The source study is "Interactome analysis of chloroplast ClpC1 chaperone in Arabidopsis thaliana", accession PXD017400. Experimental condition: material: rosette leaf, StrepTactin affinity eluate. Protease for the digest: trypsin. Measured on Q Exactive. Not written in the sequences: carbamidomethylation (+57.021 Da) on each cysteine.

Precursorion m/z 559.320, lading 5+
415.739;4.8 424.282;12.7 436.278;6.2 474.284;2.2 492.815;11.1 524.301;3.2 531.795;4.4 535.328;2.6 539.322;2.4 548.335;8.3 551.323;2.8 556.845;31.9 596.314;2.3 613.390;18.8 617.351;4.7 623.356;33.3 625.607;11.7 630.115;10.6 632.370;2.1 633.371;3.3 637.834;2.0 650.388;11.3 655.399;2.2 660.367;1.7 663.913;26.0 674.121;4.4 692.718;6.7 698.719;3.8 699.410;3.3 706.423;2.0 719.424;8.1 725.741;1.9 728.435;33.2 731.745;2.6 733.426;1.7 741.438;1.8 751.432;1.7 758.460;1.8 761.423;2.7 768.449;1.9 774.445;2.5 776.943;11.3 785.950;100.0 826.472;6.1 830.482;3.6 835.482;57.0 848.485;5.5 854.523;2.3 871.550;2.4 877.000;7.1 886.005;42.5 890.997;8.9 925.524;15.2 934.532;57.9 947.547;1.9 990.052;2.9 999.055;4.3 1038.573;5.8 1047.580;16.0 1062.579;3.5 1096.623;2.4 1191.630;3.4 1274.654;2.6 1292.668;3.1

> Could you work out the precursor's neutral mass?
2791.564 Da = 5 × (m/z − 1.00728).

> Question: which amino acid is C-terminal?
R, that is, arginine.

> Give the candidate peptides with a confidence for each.
  FQPVKVPEPTVDETIQILKGLRER [99%]

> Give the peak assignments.
785.950 y13++, 934.532 y16++, 835.482 y14++, 886.005 y15++, 623.356 y16+++, 728.435 y12++, 556.845 y9++, 663.913 y11++, 613.390 y10++, 1047.580 y18++, 925.524 b8+, 650.388 int. PVKVPE, 776.943 y13-H2O++, 492.815 y8++, 548.335 y9-NH3++, 719.424 y12-H2O++, 877.000 y15-H2O++, 436.278 y7++, 826.472 y14-H2O++, 1038.573 y18-H2O++, 999.055 y17++, 698.719 y18+++, 830.482 b22+++, 699.410 b6+, 524.301 y13+++, 990.052 y17-H2O++, 731.745 y19+++, 774.445 y20+++, 871.550 y7+, 854.523 y7-NH3+, 655.399 y11-NH3++, 758.460 y6+, 741.438 y6-NH3+

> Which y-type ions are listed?
y6, y7, y8, y9, y10, y11, y12, y13, y14, y15, y16, y17, y18, y19 and y20.

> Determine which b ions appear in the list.
b6, b8 and b22.

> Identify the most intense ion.
m/z 785.950 represents y13++, namely the last 13 residues (DETIQILKGLRER), charge 2+.

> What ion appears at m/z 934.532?
Peak at m/z 934.532, assigned y16++: the last 16 residues (PTVDETIQILKGLRER), charge 2+.